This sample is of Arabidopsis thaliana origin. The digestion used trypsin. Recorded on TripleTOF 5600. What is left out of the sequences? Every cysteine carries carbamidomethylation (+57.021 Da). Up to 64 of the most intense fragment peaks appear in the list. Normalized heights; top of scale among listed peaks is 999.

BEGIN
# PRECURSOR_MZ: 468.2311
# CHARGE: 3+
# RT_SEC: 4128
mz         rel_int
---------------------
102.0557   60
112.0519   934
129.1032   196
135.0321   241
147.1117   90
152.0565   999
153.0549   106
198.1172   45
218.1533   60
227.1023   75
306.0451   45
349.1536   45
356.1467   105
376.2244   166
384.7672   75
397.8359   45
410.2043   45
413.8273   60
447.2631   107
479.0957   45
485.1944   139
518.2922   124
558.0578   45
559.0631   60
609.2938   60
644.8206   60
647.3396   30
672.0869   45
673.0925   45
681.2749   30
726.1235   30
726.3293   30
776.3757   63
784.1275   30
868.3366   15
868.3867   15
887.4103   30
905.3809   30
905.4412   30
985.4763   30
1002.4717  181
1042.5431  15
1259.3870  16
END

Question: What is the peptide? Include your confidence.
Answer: NASKPEEEAASAAK
How sure: 99%
Other possibilities: none close

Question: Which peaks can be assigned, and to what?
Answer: imm. E 102.0557 | y1-H2O 129.1032 | y1 147.1117 | y2 218.1533 | internal PEE 356.1467 | y4 376.2244 | y5 447.2631 | y6 518.2922 | y12++ 609.2938 | y13++ 644.8206 | y7 647.3396 | y8 776.3757 | y9-H2O 887.4103 | y10 1002.4717

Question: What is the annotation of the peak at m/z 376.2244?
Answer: At m/z 376.2244 the ion is y4, which denotes the last 4 residues (SAAK), charge 1+.

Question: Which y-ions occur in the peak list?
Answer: y1, y2, y4, y5, y6, y7, y8, y10, y12 and y13.

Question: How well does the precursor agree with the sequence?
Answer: The computed m/z is 468.2318; the error is therefore -1.5 ppm.